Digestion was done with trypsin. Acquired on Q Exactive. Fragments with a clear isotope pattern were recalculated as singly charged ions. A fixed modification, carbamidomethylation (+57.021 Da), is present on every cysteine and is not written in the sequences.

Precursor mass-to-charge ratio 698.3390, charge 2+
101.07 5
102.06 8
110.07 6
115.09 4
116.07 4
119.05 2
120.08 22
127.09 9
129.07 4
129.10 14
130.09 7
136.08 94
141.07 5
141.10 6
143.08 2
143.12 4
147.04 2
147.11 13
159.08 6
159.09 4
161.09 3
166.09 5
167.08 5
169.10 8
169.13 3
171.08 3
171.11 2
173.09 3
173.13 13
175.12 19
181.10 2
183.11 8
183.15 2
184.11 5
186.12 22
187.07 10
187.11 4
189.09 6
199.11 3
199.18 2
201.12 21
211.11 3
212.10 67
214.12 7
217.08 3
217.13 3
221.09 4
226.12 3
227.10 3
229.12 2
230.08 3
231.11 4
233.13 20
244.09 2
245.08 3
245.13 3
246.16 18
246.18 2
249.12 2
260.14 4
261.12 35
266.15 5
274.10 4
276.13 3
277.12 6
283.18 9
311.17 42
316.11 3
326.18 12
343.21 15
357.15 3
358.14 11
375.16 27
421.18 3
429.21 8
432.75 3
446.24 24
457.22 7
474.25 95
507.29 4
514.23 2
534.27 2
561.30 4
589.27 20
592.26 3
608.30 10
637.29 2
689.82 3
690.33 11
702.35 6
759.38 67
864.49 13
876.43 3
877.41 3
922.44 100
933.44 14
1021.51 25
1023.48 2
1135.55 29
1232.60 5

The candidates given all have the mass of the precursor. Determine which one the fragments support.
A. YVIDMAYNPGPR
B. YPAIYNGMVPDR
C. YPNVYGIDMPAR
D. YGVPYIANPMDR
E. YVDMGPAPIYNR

C, i.e. YPNVYGIDMPAR.

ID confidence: very high
Matched peaks: 175.12: y1 | 246.16: y2 | 343.21: y3 | 474.25: y4 | 589.27: y5 | 702.35: y6 | 759.38: y7 | 1021.51: y9 | 1135.55: y10 | 1232.60: y11 | 261.12: b2 | 375.16: b3 | 637.29: b5 | 326.18: y3-NH3 | 457.22: y4-NH3 | 608.30: y11-NH3++ | 357.15: b3-H2O | 358.14: b3-NH3 | 233.13: a2 | 689.82: precursor-NH3++ | 141.10: int(PA-CO) | 143.12: int(GI-CO) | 169.10: int(PA) | 171.11: int(GI) | 184.11: int(PN-CO) | 186.12: int(NV-CO) | 201.12: int(ID-CO) | 212.10: int(PN) | 214.12: int(NV) | 221.09: int(YG) | 229.12: int(ID) | 311.17: int(PNV) | 136.08: immonium Y